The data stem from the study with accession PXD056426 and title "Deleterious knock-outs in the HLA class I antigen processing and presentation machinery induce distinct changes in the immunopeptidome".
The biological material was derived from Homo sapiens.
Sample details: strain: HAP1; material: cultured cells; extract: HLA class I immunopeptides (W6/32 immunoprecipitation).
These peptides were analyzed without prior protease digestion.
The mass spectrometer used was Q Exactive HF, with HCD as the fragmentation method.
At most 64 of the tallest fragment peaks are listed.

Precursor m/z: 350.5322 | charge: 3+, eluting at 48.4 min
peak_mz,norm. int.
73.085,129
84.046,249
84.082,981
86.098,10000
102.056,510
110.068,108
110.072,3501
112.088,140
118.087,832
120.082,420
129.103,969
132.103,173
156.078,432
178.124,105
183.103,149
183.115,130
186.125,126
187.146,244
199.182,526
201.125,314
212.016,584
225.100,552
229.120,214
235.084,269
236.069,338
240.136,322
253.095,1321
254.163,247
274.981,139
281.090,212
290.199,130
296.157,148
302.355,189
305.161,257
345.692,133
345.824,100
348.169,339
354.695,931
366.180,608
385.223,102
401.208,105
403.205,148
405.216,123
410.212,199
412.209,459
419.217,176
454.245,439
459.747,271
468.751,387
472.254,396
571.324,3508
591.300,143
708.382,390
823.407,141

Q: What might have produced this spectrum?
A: LLDHPRAEV, 99%

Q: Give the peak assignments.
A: 118.087 is y1 +V, 571.324 is y5, 708.382 is y6 +H, 354.695 is y6^2, 823.407 is y7 +D, 412.209 is y7^2, 468.751 is y8^2 +L, 240.136 is b4^2, 229.120 is y2-18, 345.692 is y6-18^2, 403.205 is y7-18^2, 459.747 is y8-18^2, 199.182 is a2, 225.100 is DH-28 internal, 253.095 is DH internal, 254.163 is PR internal, 366.180 is LDH internal, 454.245 is PRAE internal, 84.046 is Imm-E-18, 86.098 is Imm-L/I, 102.056 is Imm-E, 110.072 is Imm-H, 112.088 is Imm-R-17